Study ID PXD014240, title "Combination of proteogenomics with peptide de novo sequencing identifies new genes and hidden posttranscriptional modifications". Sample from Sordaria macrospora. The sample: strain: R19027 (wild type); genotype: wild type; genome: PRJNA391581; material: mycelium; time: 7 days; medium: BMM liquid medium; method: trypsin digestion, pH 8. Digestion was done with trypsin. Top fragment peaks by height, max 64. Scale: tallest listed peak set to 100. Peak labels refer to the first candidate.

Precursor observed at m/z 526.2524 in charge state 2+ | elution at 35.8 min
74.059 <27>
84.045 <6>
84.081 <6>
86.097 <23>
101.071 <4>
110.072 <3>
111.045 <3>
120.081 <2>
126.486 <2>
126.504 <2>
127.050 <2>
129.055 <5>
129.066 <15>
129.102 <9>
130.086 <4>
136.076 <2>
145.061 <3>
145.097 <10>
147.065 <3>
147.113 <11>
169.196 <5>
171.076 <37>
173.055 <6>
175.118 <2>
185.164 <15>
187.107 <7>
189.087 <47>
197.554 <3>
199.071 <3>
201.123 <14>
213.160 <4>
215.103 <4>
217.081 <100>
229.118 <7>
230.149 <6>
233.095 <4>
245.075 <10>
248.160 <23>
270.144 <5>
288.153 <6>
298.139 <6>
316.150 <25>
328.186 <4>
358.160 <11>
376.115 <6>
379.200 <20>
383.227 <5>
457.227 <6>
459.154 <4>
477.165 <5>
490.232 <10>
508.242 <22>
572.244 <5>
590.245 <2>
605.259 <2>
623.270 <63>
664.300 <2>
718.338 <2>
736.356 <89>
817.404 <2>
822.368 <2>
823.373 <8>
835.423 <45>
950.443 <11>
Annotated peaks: 74.059 (a1) | 84.045 (E-H2O immonium) | 84.081 (K-NH3 immonium) | 86.097 (L/I immonium) | 129.102 (y1-H2O) | 130.086 (y1-NH3) | 147.113 (y1) | 185.164 (VI-CO internal) | 187.107 (DV-CO internal) | 189.087 (a2) | 199.071 (b2-H2O) | 201.123 (ID-CO internal) | 213.160 (VI internal) | 215.103 (DV internal) | 217.081 (b2) | 229.118 (ID internal) | 230.149 (y2-H2O) | 233.095 (MT internal) | 245.075 (DE internal) | 248.160 (y2) | 288.153 (a3) | 298.139 (b3-H2O) | 316.150 (b3) | 328.186 (DVI internal) | 358.160 (IDE internal) | 376.115 (DEM internal) | 379.200 (y3) | 457.227 (VIDE internal) | 477.165 (DEMT internal) | 490.232 (y4-H2O) | 508.242 (y4) | 605.259 (y5-H2O) | 623.270 (y5) | 718.338 (y6-H2O) | 736.356 (y6) | 817.404 (y7-H2O) | 835.423 (y7) | 950.443 (y8)
Sequence: TDVIDEMTK (confident)
PTMs: none | Chemical formula: C43H74N10O18S | Monoisotopic mass: 1050.4903 Da | Error: -0.1 ppm | Cleavages seen: 8 of 8 | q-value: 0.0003 | Protein's organism: Sordaria macrospora | Measured neutral mass: 1050.490 Da | Cleavage: one end was not made by the enzyme